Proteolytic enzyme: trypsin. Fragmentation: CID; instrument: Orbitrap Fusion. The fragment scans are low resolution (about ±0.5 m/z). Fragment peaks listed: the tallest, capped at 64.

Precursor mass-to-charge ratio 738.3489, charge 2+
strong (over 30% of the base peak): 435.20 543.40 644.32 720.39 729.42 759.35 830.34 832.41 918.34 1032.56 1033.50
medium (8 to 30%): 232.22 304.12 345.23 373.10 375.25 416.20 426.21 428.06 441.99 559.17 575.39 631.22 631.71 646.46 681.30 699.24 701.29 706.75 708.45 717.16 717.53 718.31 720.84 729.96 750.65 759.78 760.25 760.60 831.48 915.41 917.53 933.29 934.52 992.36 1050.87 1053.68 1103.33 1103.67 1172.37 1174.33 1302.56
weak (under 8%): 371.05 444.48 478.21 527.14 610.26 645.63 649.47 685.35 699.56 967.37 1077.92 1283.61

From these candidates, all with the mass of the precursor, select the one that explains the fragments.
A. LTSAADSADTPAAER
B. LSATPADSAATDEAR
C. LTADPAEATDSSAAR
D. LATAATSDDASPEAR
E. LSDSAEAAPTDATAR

LTSAADSADTPAAER, choice A. Matched b and y ions by option: 19 for A, 3 for B, 1 for C, 6 for D and 0 for E.

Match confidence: 0.99
Fragment annotation:
304.12	y2
345.23	a4
373.10	b4
375.25	y3
416.20	a5
426.21	b5-H2O
444.48	b5
543.40	y5
559.17	b6
631.22	y13++
644.32	y6
646.46	b7
699.24	b8-H2O
717.16	b8
729.42	precursor-H2O++
759.35	y7
830.34	y8
831.48	y8 isotope
832.41	b9
915.41	b10-H2O
917.53	y9
933.29	b10
1032.56	y10
1103.33	y11
1172.37	b13
1174.33	y12
1283.61	b14-H2O